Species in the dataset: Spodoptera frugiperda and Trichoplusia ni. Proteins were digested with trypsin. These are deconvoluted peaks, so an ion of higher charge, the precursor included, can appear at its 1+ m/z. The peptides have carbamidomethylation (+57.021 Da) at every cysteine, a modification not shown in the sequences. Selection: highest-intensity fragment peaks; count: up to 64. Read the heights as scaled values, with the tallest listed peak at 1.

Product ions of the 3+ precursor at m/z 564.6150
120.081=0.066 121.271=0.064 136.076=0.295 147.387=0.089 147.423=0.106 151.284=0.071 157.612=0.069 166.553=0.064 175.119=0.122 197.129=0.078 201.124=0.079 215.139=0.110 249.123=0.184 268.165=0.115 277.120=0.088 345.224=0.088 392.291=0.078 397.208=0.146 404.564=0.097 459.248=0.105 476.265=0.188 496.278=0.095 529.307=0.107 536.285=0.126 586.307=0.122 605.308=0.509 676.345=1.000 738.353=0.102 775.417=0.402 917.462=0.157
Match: ELDYPGLEVAEMAVR - very strong, 99%
Matched intensity: 65%
Bond coverage: 7 of 14
Precursor neutral mass: 1690.823 Da
Order taken from the database: E1-Y4, P5-E8, A13-V14
Explained peaks: Imm-Y (136.076) | y1 (175.119) | a2 (215.139) | int PGL (268.165) | y3 (345.224) | int PGLE (397.208) | y4 (476.265) | int PGLEV (496.278) | y11^2+ (586.307) | y5 (605.308) | y6 (676.345) | y7 (775.417)